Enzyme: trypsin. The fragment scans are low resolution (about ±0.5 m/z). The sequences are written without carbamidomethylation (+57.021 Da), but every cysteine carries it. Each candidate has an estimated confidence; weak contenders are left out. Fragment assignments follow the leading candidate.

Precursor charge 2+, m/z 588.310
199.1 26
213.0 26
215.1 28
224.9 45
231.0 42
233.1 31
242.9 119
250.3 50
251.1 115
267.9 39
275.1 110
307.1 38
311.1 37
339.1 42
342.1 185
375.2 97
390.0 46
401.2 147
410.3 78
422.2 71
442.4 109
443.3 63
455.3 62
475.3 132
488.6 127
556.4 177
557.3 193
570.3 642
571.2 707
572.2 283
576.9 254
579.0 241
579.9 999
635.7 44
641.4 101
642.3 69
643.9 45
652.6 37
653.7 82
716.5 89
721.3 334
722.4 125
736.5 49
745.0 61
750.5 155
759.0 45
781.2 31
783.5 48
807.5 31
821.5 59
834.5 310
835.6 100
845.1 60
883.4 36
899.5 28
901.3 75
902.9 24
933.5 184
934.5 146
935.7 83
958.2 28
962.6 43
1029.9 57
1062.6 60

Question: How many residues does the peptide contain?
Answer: Residue count: 10.

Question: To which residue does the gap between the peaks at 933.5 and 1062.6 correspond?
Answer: gap=129.1; residue=glutamate (E); residue mass=129.0

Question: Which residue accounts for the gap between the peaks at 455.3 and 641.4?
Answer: The residue matching the gap of 186.1 is tryptophan (W), residue mass 186.1.

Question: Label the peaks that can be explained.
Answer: y3 275.1 | y4 422.2 | y6 721.3 | y7 834.5 | y8 933.5 | y9 1062.6 | b2 242.9 | b3 342.1 | b4 455.3 | b5 641.4 | b7 901.3 | b7-18 883.4 | a2 215.1 | y6 isotope 722.4 | y7 isotope 835.6

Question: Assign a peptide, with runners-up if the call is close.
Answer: [+42.0106]-AEVLWLM[+15.9949]GAK
Confidence: strong

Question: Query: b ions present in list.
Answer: b2, b3, b4, b5 and b7.

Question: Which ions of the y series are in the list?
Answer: y3, y4, y6, y7, y8 and y9.

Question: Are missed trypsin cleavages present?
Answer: It has none.

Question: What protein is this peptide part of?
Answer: Pre-mRNA-processing factor 6 (PRPF6, O94906), residues 607 to 616.